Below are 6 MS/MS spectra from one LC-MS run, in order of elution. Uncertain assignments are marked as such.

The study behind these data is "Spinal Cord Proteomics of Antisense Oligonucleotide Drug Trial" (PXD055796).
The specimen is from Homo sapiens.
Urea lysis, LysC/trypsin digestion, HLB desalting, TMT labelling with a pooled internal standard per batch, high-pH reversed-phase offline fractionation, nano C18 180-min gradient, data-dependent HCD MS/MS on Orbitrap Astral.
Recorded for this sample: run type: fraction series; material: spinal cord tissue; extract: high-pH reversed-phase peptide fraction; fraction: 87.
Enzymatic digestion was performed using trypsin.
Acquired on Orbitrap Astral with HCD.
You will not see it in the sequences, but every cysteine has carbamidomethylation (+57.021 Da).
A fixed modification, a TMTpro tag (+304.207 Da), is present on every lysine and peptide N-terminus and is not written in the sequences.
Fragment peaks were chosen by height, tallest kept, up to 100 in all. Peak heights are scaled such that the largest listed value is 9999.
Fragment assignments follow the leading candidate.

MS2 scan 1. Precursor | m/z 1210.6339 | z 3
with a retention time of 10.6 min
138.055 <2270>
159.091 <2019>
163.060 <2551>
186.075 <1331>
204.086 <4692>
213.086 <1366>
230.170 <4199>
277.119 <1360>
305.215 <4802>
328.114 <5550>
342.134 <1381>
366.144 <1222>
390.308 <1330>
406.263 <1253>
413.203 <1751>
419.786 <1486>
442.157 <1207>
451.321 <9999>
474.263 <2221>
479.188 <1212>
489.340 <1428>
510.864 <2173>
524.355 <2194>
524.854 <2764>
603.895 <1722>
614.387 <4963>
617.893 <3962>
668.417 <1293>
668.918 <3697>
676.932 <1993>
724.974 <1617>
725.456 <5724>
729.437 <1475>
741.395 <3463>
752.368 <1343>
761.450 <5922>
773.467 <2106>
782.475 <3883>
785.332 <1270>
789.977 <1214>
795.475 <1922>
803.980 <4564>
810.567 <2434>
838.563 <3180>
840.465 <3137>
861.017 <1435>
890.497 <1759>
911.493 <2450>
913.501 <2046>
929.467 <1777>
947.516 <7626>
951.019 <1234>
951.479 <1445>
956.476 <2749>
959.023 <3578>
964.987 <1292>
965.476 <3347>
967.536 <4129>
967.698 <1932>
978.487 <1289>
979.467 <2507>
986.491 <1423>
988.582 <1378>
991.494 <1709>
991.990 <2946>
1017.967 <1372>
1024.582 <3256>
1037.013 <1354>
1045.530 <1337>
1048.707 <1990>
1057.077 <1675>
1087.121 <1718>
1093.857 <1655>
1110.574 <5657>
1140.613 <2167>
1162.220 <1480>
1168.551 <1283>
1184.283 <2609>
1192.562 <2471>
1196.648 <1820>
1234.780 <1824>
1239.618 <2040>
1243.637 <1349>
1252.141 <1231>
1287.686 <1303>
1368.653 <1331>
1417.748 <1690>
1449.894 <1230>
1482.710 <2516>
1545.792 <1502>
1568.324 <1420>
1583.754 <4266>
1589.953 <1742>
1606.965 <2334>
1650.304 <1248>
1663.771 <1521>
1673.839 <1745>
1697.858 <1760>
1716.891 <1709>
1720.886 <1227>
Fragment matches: 451.321 y1; 614.387 y2; 761.450 y3; 890.497 y4; 947.516 y5; 474.263 y5 2+; 1110.574 y6; 1239.618 y7; 1368.653 y8; 1482.710 y9; 1583.754 y10; 406.263 b1; 838.563 b2; 419.786 b2 2+; 1048.707 b4; 524.854 b4 2+; 1234.780 b5; 617.893 b5 2+; 668.417 b6 2+; 1606.965 b8; 803.980 b8 2+; 967.536 b11 2+; 795.475 b8-NH3 2+; 959.023 b11-NH3 2+; 1252.141 b16-NH3 2+; 810.567 a2; 328.114 internal-N(+0.98)PD; 159.091 imm. W; 305.215 whole tag
Candidate sequences:
  TKPIWTRN(+0.98)PDDITNEEYGEFYK [90%]
Mods: deamidation on N8; Share of listed intensity explained: 42%; From protein: Heat shock protein HSP 90-alpha (HSP90AA1, P07900); Taxon: Homo sapiens; Order not shown by the fragments: P3-I4, R7-N8, P9-D11

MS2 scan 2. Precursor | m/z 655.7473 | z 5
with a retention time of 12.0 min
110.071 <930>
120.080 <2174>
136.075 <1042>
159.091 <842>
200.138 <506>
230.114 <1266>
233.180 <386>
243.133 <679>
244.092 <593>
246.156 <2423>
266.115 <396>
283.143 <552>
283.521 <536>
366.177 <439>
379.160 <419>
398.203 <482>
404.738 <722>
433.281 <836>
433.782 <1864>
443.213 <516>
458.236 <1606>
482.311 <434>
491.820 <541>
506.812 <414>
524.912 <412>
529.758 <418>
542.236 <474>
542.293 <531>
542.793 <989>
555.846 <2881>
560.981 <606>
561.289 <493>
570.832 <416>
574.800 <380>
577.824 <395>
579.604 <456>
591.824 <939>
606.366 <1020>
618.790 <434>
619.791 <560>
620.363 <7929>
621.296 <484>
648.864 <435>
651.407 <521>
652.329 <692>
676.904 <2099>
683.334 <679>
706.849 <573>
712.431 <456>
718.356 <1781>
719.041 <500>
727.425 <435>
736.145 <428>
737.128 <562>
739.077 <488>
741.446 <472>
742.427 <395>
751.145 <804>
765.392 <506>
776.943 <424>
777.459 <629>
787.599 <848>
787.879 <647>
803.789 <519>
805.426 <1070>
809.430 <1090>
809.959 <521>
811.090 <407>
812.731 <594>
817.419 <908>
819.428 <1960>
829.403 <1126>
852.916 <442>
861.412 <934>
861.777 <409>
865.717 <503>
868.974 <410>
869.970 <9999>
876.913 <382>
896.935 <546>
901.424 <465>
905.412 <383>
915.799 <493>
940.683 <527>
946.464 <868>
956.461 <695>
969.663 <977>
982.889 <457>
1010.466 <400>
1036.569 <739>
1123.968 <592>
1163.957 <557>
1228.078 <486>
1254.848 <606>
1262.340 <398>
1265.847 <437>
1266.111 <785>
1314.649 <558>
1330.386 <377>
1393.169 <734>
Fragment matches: 246.156 y2; 458.236 y4; 621.296 y5; 718.356 y6; 817.419 y7; 946.464 y8; 787.879 y13 2+; 861.412 y14 2+; 896.935 y15 2+; 433.782 b2 2+; 482.311 b3 2+; 555.846 b4 2+; 620.363 b5 2+; 676.904 b6 2+; 776.943 b8 2+; 852.916 y14-NH3 2+; 366.177 internal-HEV; 379.160 internal-YTN; 443.213 internal-ELEA; 110.071 imm. H; 120.080 imm. F; 136.075 imm. Y
Candidate sequences:
  KEPFELEAFYTNLHEVPYPDAR at M+1 [99%]
Mods: only the fixed ones; Share of listed intensity explained: 36%; From protein: Heat shock 70 kDa protein 4L (HSPA4L, O95757); Taxon: Homo sapiens; Order not shown by the fragments: K1-E2, Y10-H14, P19-D20, A21-R22

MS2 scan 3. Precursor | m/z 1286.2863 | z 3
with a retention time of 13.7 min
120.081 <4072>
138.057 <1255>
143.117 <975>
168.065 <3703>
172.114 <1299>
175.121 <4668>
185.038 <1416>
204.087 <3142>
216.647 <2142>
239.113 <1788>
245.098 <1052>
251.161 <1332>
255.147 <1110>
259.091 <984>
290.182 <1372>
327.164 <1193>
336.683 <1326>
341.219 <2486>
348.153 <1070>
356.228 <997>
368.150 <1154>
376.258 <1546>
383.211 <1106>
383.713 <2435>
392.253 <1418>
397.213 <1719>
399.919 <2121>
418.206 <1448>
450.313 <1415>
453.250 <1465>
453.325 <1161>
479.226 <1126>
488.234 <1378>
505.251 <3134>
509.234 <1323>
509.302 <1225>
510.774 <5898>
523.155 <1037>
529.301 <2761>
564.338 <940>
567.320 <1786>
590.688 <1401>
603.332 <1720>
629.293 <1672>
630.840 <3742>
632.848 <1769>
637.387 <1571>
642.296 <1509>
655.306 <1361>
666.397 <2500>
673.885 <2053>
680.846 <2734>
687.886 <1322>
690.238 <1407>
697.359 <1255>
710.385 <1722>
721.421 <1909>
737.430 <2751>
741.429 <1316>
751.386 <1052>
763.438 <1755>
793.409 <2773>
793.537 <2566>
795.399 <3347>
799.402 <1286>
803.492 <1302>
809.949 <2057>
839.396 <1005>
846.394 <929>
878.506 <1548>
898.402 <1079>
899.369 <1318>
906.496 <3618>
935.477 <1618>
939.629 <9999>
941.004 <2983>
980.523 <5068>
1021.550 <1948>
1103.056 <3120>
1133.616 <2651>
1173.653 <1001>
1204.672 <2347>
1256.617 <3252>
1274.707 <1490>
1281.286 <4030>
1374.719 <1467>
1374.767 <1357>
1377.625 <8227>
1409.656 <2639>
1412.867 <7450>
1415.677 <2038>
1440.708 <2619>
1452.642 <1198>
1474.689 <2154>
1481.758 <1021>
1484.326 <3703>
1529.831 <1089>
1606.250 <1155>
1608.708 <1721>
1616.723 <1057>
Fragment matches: 175.121 y1; 799.402 y7; 1474.689 y14; 793.409 b4; 397.213 b4 2+; 906.496 b5; 510.774 b6 2+; 1133.616 b7; 567.320 b7 2+; 1204.672 b8; 1374.767 b10; 687.886 b10 2+; 737.430 b11 2+; 980.523 b16 2+; 839.396 y8-NH3; 1616.723 y15-H2O; 1409.656 y27-H2O 2+; 1103.056 b18-NH3 2+; 878.506 a5; 341.219 internal-LNI; 120.081 imm. F
Candidate sequences:
  TYSHLNIAGLVGSIDNDFCGTDMTIGTDSALHR at M+1 [40%]
  TYSHLNIAGLVGSIDN(+0.98)DFCGTDMTIGTDSALHR [30%]
  none of these [30%]
Either deamidation, or the instrument picked a heavier isotope.

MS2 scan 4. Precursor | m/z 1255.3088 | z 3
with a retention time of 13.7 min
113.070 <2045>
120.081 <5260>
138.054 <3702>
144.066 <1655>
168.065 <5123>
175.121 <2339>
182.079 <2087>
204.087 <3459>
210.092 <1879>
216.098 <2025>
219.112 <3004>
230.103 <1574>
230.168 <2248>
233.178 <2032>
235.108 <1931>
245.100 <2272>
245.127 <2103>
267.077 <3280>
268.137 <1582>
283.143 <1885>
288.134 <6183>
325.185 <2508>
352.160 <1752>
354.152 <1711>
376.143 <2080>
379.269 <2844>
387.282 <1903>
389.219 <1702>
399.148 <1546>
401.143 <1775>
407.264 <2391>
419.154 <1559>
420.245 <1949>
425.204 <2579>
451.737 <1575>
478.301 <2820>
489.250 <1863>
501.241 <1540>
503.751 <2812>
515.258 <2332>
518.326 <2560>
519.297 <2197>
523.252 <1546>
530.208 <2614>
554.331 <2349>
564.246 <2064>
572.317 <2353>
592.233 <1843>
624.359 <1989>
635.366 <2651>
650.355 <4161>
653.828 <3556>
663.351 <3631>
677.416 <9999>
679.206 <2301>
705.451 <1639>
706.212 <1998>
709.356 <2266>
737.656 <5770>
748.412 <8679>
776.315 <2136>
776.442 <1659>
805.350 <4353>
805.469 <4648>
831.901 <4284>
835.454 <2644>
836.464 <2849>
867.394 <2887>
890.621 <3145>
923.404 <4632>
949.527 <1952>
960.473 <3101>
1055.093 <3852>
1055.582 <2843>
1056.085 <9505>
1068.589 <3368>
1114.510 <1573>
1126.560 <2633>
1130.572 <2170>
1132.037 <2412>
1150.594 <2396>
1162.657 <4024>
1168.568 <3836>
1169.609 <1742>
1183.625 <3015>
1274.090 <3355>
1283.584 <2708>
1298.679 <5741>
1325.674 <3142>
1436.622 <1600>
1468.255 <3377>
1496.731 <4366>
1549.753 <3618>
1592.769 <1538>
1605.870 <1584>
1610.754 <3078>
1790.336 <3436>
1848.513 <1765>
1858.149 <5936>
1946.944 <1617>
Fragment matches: 677.416 y3; 805.469 y5; 1298.679 y22 2+; 518.326 b2; 748.412 b4; 835.454 b5; 1496.731 b12; 120.081 imm. F; 836.464 b5 13C
Candidate sequences:
  NVTESPSFSAGDN(+0.98)PPVLFSSDFRISGAPEK at M+2 [40%]
  NVTESPSFSAGDNPPVLFSSDFRISGAPEK at M+3 [5%]
  none of these [55%]
Either deamidation, or the instrument picked a heavier isotope.

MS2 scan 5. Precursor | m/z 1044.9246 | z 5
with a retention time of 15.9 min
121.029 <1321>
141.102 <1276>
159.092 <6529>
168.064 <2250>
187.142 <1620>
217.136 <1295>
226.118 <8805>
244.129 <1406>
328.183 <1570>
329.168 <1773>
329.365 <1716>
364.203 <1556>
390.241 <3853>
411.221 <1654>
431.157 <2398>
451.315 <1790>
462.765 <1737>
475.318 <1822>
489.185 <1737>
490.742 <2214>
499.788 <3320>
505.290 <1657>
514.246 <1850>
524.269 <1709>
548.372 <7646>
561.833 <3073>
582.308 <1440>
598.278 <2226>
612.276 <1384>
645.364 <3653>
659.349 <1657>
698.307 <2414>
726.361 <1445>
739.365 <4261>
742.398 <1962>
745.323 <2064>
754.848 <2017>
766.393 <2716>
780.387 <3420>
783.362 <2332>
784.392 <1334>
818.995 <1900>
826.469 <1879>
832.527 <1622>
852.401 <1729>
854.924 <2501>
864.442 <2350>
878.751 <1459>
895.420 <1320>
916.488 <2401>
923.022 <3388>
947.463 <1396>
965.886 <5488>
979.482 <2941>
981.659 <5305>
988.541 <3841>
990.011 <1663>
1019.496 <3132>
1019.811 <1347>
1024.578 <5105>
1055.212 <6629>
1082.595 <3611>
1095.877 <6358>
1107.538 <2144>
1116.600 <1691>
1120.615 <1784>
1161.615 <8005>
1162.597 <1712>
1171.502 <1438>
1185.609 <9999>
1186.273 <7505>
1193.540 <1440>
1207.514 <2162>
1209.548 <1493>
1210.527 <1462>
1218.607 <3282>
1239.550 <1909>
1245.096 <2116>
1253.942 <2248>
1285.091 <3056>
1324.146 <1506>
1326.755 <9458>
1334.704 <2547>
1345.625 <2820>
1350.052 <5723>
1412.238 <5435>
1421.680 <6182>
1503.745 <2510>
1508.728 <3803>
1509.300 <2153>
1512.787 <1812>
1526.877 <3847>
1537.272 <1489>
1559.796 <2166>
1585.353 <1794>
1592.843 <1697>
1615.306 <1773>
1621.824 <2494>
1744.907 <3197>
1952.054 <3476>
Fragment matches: 451.315 y1; 548.372 y2; 766.393 y17 3+; 1615.306 y25 2+; 505.290 b2; 780.387 b4; 979.482 b6; 1209.548 b8; 1508.728 b10; 159.092 imm. W
Candidate sequences:
  EAM(+15.99)QQADDWLGVPQVITPEEIIHPDVDEHSVMTYLSQFPK at M+3 [25%]
  EAM(+15.99)QQADDWLGVPQVITPEEIIHPDVDEHSVMTYLSQ(+0.98)FPK at M+2 [20%]
  EAM(+15.99)QQADDWLGVPQ(+0.98)VITPEEIIHPDVDEHSVMTYLSQFPK at M+2 [15%]
  none of these [40%]
Either deamidation, or the instrument picked a heavier isotope.

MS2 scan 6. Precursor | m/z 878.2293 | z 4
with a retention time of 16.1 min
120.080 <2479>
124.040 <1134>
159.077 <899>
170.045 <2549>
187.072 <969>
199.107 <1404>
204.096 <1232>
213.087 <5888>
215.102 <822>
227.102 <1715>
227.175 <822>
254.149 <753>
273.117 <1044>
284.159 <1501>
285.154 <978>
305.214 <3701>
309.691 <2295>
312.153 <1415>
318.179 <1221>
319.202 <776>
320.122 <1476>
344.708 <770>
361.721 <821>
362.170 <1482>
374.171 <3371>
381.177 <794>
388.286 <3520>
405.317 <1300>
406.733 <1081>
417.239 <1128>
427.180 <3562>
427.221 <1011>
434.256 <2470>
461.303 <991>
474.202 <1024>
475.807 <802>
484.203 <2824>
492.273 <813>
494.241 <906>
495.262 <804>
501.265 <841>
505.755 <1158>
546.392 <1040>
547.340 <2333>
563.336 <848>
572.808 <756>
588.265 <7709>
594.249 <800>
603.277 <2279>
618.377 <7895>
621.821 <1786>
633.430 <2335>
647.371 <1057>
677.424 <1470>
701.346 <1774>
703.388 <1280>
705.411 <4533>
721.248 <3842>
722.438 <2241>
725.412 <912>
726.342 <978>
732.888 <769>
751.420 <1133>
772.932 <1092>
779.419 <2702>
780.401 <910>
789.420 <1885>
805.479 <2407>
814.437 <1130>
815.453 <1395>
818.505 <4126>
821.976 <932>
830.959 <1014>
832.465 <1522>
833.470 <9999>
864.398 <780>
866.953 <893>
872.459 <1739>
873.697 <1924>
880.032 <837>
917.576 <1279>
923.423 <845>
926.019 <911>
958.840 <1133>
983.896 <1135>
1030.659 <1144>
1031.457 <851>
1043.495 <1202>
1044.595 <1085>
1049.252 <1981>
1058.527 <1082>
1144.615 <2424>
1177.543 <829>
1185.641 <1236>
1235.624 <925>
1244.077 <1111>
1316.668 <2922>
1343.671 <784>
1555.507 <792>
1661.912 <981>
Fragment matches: 204.096 y2; 725.412 y10 2+; 434.256 b1; 547.340 b2; 618.377 b3; 705.411 b4; 833.470 b5; 1144.615 b8; 1316.668 b10; 187.072 y2-NH3; 815.453 b5-H2O; 273.117 internal-GGAS; 285.154 internal-VGGA; 312.153 internal-PDV; 318.179 internal-GFL; 320.122 internal-DGF; 362.170 internal-FVD; 374.171 internal-PEF; 427.180 internal-PDVD; 484.203 internal-PDVDG; 588.265 internal-PEFVD; 701.346 internal-PEFVDI; 120.080 imm. F; 305.214 whole tag
Candidate sequences:
  ELASQPDVDGFLVGGASLKPEFVDIINA [90%]
Mods: only the fixed ones; Share of listed intensity explained: 40%; From protein: Triosephosphate isomerase (TPI1, P60174); Taxon: Homo sapiens; Order not shown by the fragments: P6-V8, D9-G10, F11-L18, K19-I26, N27-A28